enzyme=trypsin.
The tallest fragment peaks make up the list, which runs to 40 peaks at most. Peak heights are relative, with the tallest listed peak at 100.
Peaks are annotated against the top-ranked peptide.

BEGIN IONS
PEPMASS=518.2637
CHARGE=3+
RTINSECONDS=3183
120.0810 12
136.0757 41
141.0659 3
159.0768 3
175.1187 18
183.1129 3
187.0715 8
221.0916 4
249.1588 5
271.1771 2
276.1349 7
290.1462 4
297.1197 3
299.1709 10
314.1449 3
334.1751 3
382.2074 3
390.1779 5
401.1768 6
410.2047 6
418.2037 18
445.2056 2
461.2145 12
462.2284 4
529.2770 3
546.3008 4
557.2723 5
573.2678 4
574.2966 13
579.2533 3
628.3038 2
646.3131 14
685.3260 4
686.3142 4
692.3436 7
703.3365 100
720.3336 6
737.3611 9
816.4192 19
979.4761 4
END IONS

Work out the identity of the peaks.
y(1) = 175.12, y(2) = 290.15, y(3) = 418.20, y(5) = 646.31, y(6) = 703.34, y(7) = 816.42, y(8) = 979.48, b(2) = 276.13, b(3) = 390.18, b(4) = 461.21, b(5) = 574.30, b(6) = 737.36, y(3)-NH3 = 401.18, y(5)-H2O = 628.30, y(6)-H2O = 685.33, y(6)-NH3 = 686.31, b(5)-NH3 = 557.27, b(6)-NH3 = 720.33, a(5) = 546.30, int GE-CO = 159.08, int GE = 187.07, int NAL = 299.17, int QNA = 314.14, int YLG = 334.18, imm F = 120.08, imm Y = 136.08

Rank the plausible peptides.
1. FQNALYLGEVQDR (secure, 99%)

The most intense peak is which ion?
m/z 703.3365: y(6), the last 6 residues (GEVQDR), charge 1+.

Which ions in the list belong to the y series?
y1, y2, y3, y5, y6, y7 and y8.